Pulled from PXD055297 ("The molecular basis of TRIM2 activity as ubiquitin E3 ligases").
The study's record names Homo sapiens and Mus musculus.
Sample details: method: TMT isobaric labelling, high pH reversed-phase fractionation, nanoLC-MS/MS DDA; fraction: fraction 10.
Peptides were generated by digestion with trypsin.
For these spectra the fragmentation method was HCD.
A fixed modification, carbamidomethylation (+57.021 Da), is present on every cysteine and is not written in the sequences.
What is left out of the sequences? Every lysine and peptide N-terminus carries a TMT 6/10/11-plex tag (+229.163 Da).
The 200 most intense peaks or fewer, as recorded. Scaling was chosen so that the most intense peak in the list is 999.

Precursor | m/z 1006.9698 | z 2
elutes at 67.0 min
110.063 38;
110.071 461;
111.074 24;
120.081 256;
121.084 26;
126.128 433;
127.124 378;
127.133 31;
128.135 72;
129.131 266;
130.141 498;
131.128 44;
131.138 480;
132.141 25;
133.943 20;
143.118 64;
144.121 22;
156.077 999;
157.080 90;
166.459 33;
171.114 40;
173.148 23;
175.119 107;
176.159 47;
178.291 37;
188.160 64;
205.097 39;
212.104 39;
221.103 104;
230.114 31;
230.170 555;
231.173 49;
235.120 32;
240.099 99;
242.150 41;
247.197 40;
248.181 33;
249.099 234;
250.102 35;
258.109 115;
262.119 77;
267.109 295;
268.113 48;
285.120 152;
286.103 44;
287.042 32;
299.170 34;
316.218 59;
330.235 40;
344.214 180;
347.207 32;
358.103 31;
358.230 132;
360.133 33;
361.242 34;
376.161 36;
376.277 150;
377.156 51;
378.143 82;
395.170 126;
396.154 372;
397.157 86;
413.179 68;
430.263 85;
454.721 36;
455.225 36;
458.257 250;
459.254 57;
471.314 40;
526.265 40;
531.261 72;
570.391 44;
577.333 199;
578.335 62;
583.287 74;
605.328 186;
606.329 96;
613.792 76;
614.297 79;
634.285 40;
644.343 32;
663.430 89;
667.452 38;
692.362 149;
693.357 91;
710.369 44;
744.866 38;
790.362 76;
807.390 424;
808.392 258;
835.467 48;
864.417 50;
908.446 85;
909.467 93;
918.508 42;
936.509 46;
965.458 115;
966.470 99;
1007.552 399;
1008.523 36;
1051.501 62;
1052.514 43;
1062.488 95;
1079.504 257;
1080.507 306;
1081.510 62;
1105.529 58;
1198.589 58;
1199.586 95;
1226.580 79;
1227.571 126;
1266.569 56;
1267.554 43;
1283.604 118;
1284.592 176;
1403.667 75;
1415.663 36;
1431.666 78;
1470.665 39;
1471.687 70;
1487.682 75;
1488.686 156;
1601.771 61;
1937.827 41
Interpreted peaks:
110.07	imm(H)
111.07	imm(H) 13C
120.08	imm(F)
121.08	imm(F) 13C
126.13	tag reporter
127.12	tag reporter
127.13	tag reporter
128.14	tag reporter
129.13	tag reporter
130.14	tag reporter
131.14	tag reporter
132.14	tag reporter 13C
143.12	internal GI-CO
156.08	y1
157.08	y1 13C
171.11	internal GI
205.10	internal FG
230.11	internal QE-CO
230.17	cleaved tag
231.17	cleaved tag 13C
240.10	internal QE-H2O
242.15	internal IQ
258.11	internal QE
262.12	internal NF
267.11	y2-H2O
268.11	y2-H2O 13C
285.12	y2
316.22	a1
344.21	b1
376.16	internal GNFG
395.17	y3-H2O
396.15	y3-NH3
397.16	y3-NH3 13C
413.18	y3
430.26	a2
458.26	b2
526.27	y4
577.33	a3
578.34	a3 13C
583.29	y5
605.33	b3
606.33	b3 13C
692.36	b4
790.36	b5-NH3
807.39	b5
808.39	b5 13C
908.45	b6
965.46	b7
1051.50	a8
1062.49	b8-NH3
1079.50	b8
1080.51	b8 13C
1081.51	b8 13C2
1105.53	y10
1226.58	b9
1266.57	b10-NH3
1283.60	b10
1470.67	b12-NH3
1487.68	b12
Leading candidate: NNFSDTGNFGFGIQEH [99%]
Mods: only the fixed ones | Formula: C86[13C]4H126N23[15N]O29 | Monoisotopic mass: 2011.9227 Da | Mass error: +1.2 ppm | Bonds covered: 15 of 15 | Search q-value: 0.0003 | Termini: one end was not made by the enzyme | Order not shown by the fragments: none